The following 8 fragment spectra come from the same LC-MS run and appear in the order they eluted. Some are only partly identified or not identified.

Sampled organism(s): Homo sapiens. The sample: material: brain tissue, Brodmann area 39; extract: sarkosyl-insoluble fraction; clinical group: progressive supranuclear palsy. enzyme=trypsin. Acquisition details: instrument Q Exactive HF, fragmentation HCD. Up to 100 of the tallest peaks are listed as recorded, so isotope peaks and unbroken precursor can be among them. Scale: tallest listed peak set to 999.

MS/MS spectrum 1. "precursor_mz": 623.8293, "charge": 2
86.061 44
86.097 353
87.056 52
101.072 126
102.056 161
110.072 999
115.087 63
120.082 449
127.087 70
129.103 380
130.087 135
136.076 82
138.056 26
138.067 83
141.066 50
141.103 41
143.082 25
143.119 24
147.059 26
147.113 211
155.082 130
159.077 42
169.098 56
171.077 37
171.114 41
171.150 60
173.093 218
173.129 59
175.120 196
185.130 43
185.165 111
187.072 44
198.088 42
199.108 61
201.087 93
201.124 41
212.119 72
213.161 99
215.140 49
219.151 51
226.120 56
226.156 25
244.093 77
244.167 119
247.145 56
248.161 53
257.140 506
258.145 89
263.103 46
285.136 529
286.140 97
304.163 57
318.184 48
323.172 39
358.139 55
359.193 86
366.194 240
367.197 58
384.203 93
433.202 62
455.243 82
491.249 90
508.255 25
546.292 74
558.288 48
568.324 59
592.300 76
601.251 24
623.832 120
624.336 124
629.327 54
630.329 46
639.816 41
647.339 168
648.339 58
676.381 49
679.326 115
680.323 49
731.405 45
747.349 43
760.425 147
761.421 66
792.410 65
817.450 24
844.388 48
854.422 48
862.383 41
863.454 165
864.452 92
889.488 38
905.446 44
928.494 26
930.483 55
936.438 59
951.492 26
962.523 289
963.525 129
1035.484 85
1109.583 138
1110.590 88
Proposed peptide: HFVALSTNT[Formyl]TK (prob. 85%)
Peak annotations: 147.113 -> y1, 248.161 -> y2, 491.249 -> y4, 592.300 -> y5, 679.326 -> y6, 792.410 -> y7, 863.454 -> y8, 962.523 -> y9, 1109.583 -> y10, 285.136 -> b2, 384.203 -> b3, 455.243 -> b4, 568.324 -> b5, 129.103 -> y1-18, 130.087 -> y1-17, 359.193 -> y3-18, 546.292 -> y10-18(2+), 366.194 -> b3-18, 257.140 -> a2, 623.832 -> precursor(2+), 143.119 -> int VA-28, 171.114 -> int VA, 173.129 -> int LS-28, 185.130 -> int AL, 201.124 -> int LS, 219.151 -> int FV-28, 244.093 -> int NT[Formyl], 247.145 -> int FV, 318.184 -> int FVA, 86.097 -> imm L/I, 87.056 -> imm N, 110.072 -> imm H, 120.082 -> imm F, 258.145 -> a2 13C, 286.140 -> b2 13C, 367.197 -> b3-18 13C, 624.336 -> precursor(2+) 13C, 864.452 -> y8 13C, 963.525 -> y9 13C, 1110.590 -> y10 13C

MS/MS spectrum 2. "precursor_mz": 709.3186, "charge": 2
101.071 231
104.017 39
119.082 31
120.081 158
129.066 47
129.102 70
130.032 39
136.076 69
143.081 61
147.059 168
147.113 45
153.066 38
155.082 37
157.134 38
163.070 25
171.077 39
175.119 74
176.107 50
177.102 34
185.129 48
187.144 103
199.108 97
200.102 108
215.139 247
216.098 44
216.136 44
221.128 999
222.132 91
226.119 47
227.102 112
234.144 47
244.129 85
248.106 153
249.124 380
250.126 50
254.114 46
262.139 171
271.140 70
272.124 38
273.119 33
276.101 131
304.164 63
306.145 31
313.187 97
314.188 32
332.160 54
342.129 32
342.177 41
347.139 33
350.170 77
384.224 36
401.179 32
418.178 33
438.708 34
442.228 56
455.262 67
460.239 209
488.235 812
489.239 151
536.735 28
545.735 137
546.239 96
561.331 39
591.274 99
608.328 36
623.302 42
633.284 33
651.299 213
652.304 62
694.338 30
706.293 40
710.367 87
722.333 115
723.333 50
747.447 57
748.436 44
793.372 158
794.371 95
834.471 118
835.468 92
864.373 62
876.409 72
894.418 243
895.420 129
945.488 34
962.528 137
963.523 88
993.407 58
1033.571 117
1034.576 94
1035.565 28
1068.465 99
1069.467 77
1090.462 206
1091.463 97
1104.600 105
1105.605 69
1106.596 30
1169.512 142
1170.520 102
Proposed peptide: TFTC[Propionamide]TAAYPES[Formyl]K (prob. 85%)
Peak annotations: 147.113 -> y1, 262.139 -> y2, 488.235 -> y4, 651.299 -> y5, 722.333 -> y6, 793.372 -> y7, 894.418 -> y8, 1068.465 -> y9, 1169.512 -> y10, 249.124 -> b2, 350.170 -> b3, 129.102 -> y1-18, 244.129 -> y2-18, 633.284 -> y5-18, 876.409 -> y8-18, 438.708 -> y8-18(2+), 332.160 -> b3-18, 221.128 -> a2, 143.081 -> int AA, 199.108 -> int PE-28, 227.102 -> int PE, 248.106 -> int TC[Propionamide]-28, 276.101 -> int TC[Propionamide], 306.145 -> int AAY, 342.129 -> int PES[Formyl], 347.139 -> int C[Propionamide]TA, 418.178 -> int C[Propionamide]TAA, 120.081 -> imm F, 136.076 -> imm Y, 222.132 -> a2 13C, 250.126 -> b2 13C, 489.239 -> y4 13C, 652.304 -> y5 13C, 723.333 -> y6 13C, 794.371 -> y7 13C, 895.420 -> y8 13C, 1069.467 -> y9 13C, 1170.520 -> y10 13C

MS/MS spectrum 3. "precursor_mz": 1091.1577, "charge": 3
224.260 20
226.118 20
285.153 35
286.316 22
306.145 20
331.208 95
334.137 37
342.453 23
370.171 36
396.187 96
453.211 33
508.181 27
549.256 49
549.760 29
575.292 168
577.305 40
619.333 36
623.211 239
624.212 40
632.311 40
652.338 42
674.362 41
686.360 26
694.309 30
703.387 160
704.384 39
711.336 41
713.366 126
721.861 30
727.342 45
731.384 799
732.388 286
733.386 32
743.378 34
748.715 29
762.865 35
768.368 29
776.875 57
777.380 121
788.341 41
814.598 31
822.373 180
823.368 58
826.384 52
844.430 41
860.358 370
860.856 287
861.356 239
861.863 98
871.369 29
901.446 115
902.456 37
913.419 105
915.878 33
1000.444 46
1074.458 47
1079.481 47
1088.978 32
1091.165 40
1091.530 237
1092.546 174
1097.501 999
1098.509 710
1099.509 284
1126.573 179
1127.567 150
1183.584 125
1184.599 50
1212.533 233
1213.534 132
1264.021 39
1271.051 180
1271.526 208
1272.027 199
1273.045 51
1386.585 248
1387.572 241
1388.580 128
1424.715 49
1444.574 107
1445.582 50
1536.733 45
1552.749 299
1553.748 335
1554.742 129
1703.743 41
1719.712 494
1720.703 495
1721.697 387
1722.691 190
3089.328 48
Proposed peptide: GPP[Oxidation]GHLGVP[Oxidation]GPQGPSGQP[Oxidation]GYC[Propionamide]DPSSC[Propionamide]SAYGVR (prob. 70%)
Peak annotations: 331.208 -> y3, 652.338 -> y6, 826.384 -> y7, 913.419 -> y8, 1000.444 -> y9, 1097.501 -> y10, 549.256 -> y10(2+), 1212.533 -> y11, 1386.585 -> y12, 1719.712 -> y15, 860.358 -> y15(2+), 1271.051 -> y24(2+), 575.292 -> b6, 632.311 -> b7, 731.384 -> b8, 844.430 -> b9, 901.446 -> b10, 1126.573 -> b12, 1183.584 -> b13, 1552.749 -> b17, 776.875 -> b17(2+), 1079.481 -> y10-18, 915.878 -> y16-17(2+), 713.366 -> b8-18, 768.368 -> b17-17(2+), 703.387 -> a8, 226.118 -> int PQ, 334.137 -> int P[Oxidation]GY, 370.171 -> int QGPS, 396.187 -> int P[Oxidation]GPQ, 453.211 -> int P[Oxidation]GPQG, 577.305 -> int P[Oxidation]GHLGV, 623.211 -> int P[Oxidation]GYC[Propionamide]D, 549.760 -> y10(2+) 13C, 624.212 -> int P[Oxidation]GYC[Propionamide]D 13C, 732.388 -> b8 13C, 733.386 -> b8 13C2, 860.856 -> y15(2+) 13C, 861.356 -> y15(2+) 13C2, 861.863 -> y15(2+) 13C3, 902.456 -> b10 13C, 1098.509 -> y10 13C, 1099.509 -> y10 13C2, 1127.567 -> b12 13C, 1213.534 -> y11 13C, 1553.748 -> b17 13C, 1554.742 -> b17 13C2, 1720.703 -> y15 13C, 1721.697 -> y15 13C2, 1722.691 -> y15 13C3

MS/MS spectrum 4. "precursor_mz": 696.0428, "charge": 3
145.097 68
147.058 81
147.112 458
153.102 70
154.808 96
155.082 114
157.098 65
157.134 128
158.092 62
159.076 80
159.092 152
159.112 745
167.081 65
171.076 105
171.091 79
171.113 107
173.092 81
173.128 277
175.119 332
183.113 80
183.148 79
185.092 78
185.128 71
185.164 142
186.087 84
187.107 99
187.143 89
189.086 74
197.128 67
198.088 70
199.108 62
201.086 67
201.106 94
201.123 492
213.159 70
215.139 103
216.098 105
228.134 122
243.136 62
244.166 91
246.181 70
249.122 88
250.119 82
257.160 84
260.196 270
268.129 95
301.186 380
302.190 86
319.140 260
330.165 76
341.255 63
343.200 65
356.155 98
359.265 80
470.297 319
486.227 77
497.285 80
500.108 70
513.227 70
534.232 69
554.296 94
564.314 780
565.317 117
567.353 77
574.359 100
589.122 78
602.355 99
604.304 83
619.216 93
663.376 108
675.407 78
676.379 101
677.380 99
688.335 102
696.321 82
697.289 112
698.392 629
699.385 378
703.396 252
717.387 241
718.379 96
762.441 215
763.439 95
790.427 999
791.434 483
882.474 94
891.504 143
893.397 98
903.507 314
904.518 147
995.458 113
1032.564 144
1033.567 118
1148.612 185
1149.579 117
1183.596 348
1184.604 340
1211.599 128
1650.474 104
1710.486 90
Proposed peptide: KVLEPMPSTAEISTS[Formyl]GAVLK (prob. 45%); else KVLEPMPSTAEIST[Formyl]SGAVLK (prob. 25%); else KVLEPMPSTAEIS[Formyl]TSGAVLK (prob. 15%)
The peaks do not settle the modification site.
Peak annotations (top candidate): 147.112 -> y1, 260.196 -> y2, 359.265 -> y3, 244.166 -> y5(2+), 602.355 -> y6, 703.396 -> y7, 790.427 -> y8, 903.507 -> y9, 1032.564 -> y10, 341.255 -> b3, 470.297 -> b4, 567.353 -> b5, 698.392 -> b6, 882.474 -> b8, 1183.596 -> b11, 343.200 -> y7-18(2+), 228.134 -> int GAV, 330.165 -> int EIS, 791.434 -> y8 13C, 904.518 -> y9 13C, 1033.567 -> y10 13C, 1184.604 -> b11 13C

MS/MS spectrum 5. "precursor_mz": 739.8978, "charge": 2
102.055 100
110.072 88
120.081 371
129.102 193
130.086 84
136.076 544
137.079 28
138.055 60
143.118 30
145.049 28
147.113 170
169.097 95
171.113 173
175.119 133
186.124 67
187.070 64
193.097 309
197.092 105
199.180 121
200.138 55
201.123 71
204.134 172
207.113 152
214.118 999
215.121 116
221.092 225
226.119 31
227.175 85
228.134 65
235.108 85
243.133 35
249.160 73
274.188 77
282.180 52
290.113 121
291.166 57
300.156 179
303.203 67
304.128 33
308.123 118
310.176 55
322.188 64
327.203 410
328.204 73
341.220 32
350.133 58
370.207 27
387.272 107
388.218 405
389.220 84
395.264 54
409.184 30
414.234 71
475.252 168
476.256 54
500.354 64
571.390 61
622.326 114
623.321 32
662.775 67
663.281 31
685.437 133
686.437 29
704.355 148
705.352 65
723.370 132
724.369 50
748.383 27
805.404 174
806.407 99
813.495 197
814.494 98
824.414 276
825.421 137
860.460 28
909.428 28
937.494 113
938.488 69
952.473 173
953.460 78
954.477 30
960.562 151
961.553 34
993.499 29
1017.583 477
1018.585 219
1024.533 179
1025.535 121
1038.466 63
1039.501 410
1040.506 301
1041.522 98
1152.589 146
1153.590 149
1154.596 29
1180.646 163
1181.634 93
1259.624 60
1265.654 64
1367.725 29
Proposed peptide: VNLLSFTGS[Formyl]TQVGK (prob. 60%); else VNLLSFTGST[Formyl]QVGK (prob. 25%)
The peaks do not settle the modification site.
Peak annotations (top candidate): 147.113 -> y1, 204.134 -> y2, 303.203 -> y3, 704.355 -> y7, 805.404 -> y8, 952.473 -> y9, 1039.501 -> y10, 1152.589 -> y11, 214.118 -> b2, 327.203 -> b3, 129.102 -> y1-18, 130.086 -> y1-17, 414.234 -> y4-17, 197.092 -> b2-17, 310.176 -> b3-17, 186.124 -> a2, 341.220 -> int NLL, 120.081 -> imm F, 215.121 -> b2 13C, 328.204 -> b3 13C, 705.352 -> y7 13C, 806.407 -> y8 13C, 1040.506 -> y10 13C, 1153.590 -> y11 13C, 1154.596 -> y11 13C2

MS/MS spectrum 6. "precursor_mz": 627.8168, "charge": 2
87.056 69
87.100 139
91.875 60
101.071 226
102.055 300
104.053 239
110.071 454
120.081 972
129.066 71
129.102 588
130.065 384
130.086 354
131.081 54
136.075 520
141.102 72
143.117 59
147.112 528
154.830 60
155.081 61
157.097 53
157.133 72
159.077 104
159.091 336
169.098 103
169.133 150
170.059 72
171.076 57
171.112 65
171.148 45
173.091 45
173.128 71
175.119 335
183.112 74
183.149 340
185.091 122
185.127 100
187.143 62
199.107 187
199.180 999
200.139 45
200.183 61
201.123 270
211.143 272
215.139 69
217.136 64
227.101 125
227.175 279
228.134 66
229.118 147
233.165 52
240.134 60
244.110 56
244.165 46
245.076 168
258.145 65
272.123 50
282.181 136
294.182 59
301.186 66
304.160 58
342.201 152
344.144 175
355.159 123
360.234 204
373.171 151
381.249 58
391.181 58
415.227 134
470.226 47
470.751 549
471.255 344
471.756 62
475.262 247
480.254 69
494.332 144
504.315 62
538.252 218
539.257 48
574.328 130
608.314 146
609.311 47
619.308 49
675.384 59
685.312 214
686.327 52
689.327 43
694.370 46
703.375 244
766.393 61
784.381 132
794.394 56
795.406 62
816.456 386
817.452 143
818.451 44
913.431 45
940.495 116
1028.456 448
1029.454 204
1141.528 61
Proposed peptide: LLDEVFFS[Formyl]EK (prob. 90%)
Peak annotations: 147.112 -> y1, 391.181 -> y3, 538.252 -> y4, 685.312 -> y5, 784.381 -> y6, 913.431 -> y7, 1028.456 -> y8, 1141.528 -> y9, 227.175 -> b2, 342.201 -> b3, 129.102 -> y1-18, 130.086 -> y1-17, 258.145 -> y2-18, 373.171 -> y3-18, 199.180 -> a2, 619.308 -> precursor-17(2+), 344.144 -> int DEV, 102.055 -> imm E, 120.081 -> imm F, 200.183 -> a2 13C, 539.257 -> y4 13C, 1029.454 -> y8 13C

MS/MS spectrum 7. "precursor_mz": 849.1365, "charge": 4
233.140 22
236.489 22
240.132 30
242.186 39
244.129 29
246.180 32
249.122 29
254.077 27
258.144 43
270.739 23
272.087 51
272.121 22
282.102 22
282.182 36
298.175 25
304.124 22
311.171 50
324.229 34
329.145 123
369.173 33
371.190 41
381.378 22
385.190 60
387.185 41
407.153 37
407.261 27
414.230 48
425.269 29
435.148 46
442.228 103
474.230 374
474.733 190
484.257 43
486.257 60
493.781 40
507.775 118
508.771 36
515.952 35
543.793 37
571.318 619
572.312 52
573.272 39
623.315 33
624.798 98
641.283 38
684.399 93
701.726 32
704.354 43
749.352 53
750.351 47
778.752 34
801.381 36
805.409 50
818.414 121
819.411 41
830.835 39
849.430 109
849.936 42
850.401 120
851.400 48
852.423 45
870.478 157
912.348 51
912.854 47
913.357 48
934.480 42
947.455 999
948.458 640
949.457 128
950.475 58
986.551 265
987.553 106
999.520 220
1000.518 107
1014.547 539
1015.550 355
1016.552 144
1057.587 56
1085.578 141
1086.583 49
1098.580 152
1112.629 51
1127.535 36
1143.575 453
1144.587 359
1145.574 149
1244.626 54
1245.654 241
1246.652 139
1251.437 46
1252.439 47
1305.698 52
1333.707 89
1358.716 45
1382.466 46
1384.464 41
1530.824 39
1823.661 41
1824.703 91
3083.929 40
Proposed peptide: AAADLMTYC[Propionamide]DAHAC[Propionamide]EDPLITPVPTSENPFR picked at isotope +3 (prob. 90%)
Peak annotations: 749.352 -> y6, 947.455 -> y8, 474.230 -> y8(2+), 1143.575 -> y10, 1244.626 -> y11, 329.145 -> b4, 442.228 -> b5, 573.272 -> b6, 912.348 -> b16(2+), 414.230 -> a5, 298.175 -> int TPV, 324.229 -> int PLI, 371.190 -> int AADL, 474.733 -> y8(2+) 13C, 750.351 -> y6 13C, 912.854 -> b16(2+) 13C, 913.357 -> b16(2+) 13C2, 948.458 -> y8 13C, 949.457 -> y8 13C2, 1144.587 -> y10 13C

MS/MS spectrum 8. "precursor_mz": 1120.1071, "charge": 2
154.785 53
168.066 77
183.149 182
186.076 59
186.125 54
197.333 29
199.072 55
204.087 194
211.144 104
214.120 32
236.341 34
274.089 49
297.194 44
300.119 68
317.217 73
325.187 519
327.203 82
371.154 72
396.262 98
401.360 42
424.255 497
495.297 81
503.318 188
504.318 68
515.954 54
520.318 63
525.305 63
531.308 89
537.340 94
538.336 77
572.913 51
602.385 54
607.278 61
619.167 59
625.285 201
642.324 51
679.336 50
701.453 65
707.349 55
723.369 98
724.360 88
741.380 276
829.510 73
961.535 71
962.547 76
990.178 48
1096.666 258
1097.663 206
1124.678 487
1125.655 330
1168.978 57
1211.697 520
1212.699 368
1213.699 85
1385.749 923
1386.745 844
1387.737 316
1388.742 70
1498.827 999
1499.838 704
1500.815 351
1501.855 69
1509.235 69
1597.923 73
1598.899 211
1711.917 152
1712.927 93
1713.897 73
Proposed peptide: DTTPLNVLC[Propionamide]S[Formyl]PGIQVVSVGIK (prob. 85%)
Peak annotations: 317.217 -> y3, 503.318 -> y5, 602.385 -> y6, 701.453 -> y7, 829.510 -> y8, 1096.666 -> y11, 1211.697 -> y12, 1385.749 -> y13, 1498.827 -> y14, 961.535 -> y18(2+), 741.380 -> b7, 199.072 -> b2-18, 300.119 -> b3-18, 625.285 -> b6-17, 723.369 -> b7-18, 183.149 -> int PL-28, 186.125 -> int NV-28, 211.144 -> int PL, 214.120 -> int NV, 325.187 -> int PLN, 327.203 -> int LNV, 424.255 -> int PLNV, 537.340 -> int PLNVL, 504.318 -> y5 13C, 1097.663 -> y11 13C, 1212.699 -> y12 13C, 1213.699 -> y12 13C2, 1386.745 -> y13 13C, 1387.737 -> y13 13C2, 1388.742 -> y13 13C3, 1499.838 -> y14 13C